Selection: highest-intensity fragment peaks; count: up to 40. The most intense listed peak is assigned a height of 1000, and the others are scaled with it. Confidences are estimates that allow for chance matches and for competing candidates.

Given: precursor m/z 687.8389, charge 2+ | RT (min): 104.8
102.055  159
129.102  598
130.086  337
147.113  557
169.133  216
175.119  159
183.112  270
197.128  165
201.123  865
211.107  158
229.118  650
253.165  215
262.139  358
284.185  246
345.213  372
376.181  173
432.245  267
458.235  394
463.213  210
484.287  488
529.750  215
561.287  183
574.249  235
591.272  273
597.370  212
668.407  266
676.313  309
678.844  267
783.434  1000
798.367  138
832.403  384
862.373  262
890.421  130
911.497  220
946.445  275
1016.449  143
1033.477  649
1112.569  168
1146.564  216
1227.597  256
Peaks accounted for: 147.113: y1 +K, 345.213: y3 +PT, 432.245: y4 +S, 561.287: y5 +E, 676.313: y6 +D, 832.403: y8 +GV, 946.445: y9 +N, 1033.477: y10 +S, 1146.564: y11 +I, 229.118: b2 +EV, 129.102: y1-18, 130.086: y1-17, 1016.449: y10-17, 211.107: b2-18, 102.055: a1, 201.123: a2
Sequence: EVISNGVDESPTK
Assignment confidence: 99%
Elemental formula: C57H95N15O24; Calculated mass: 1373.6674 Da; Share of listed intensity explained: 48%; Neutral mass: 1373.663 Da; Order not shown by the fragments: E1-V2, G6-V7, P11-T12
Likely also present: IRVDIADQSNDK (2+, m/z 687.35): 262.139: y2, 376.181: y3, 463.213: y4, 484.287: b4, 591.272: y5, 597.370: b5, 668.407: b6, 783.434: b7, 890.421: y8, 911.497: b8, 1112.569: b10, 1227.597: b11

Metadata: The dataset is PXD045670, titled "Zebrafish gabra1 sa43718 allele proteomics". The sample derives from Danio rerio. Cleavage enzyme: trypsin. Note that the instrument was Q Exactive.